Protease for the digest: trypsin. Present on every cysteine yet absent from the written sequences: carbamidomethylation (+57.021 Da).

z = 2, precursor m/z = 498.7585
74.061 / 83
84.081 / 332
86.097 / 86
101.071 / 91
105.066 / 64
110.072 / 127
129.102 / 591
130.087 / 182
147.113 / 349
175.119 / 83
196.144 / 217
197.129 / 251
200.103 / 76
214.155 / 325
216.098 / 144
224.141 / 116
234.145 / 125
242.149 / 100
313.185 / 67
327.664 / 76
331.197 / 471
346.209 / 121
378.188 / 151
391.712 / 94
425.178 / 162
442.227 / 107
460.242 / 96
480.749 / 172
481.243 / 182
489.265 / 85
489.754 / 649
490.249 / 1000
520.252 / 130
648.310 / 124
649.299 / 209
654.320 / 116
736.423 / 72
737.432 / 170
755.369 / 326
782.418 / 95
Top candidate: QLTGHEPSK, probability 99%
Error: -1.2 ppm
Order taken from the database: Q1-L2, G4-H5
Ion assignments: Imm-T (74.061), Imm-K-NH3 (84.081), Imm-L/I (86.097), a1 (101.071), Imm-H (110.072), y1-H2O (129.102), y1-NH3 (130.087), y1 (147.113), a2 (214.155), b2-H2O (224.141), y2 (234.145), b2 (242.149), y3-H2O (313.185), y6++ (327.664), y3 (331.197), y7++ (378.188), internal-TGHE (425.178), y4-H2O (442.227), y4 (460.242), prec-H2O++ (489.754), prec-NH3++ (490.249), b5-NH3 (520.252), b6-H2O (648.310), b6-NH3 (649.299), y6 (654.320), y7 (755.369)